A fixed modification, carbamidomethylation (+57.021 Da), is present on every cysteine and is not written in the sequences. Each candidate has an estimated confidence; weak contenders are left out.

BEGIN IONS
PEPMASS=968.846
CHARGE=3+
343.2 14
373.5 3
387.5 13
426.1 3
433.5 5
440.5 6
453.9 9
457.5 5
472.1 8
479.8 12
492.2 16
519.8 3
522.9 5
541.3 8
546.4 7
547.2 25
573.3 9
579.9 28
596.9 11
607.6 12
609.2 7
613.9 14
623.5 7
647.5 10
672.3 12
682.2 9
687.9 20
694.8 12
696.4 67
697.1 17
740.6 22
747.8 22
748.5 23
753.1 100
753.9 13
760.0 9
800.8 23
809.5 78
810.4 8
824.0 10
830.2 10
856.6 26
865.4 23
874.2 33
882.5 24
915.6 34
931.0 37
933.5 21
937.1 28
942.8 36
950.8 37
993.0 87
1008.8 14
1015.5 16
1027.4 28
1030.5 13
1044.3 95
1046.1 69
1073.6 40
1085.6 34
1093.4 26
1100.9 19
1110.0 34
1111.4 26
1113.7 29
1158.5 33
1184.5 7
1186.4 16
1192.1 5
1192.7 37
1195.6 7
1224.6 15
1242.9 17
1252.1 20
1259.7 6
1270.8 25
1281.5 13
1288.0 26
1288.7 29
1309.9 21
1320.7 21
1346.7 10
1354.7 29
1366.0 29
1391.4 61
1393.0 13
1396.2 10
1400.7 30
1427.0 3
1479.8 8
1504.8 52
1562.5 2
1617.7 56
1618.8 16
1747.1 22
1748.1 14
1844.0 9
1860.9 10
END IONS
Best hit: (+26)-LGDPAEYAHLVQAIIENPFLNGEVIR
Chance of being right: 30%
Competing matches: anything else, 70%
Peak annotations:
  573.3 y5
  1044.3 y9
  522.9 y9²⁺
  1158.5 y10
  579.9 y10²⁺
  1400.7 y12
  1354.7 y24²⁺
  609.2 b6
  1093.4 b10
  547.2 b10²⁺
  1192.7 b11
  596.9 b11²⁺
  1320.7 b12
  1391.4 b13
  696.4 b13²⁺
  1504.8 b14
  753.1 b14²⁺
  1617.7 b15
  809.5 b15²⁺
  874.2 b16²⁺
  1860.9 b17
  931.0 b17²⁺
  1110.0 b20²⁺
  1259.7 b23²⁺
  1366.0 b25²⁺
  1027.4 y9-NH3
  748.5 y13-H2O²⁺
  1618.8 b15 iso1

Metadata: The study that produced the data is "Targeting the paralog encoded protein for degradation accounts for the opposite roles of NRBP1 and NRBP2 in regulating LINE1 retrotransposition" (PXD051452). This sample is of Homo sapiens origin. The sample: strain: MCF-7; material: cells; extract: immunoprecipitate, in-gel trypsin digest. Digestion: trypsin. Low-resolution MS/MS; allow 0.5 m/z on fragment masses.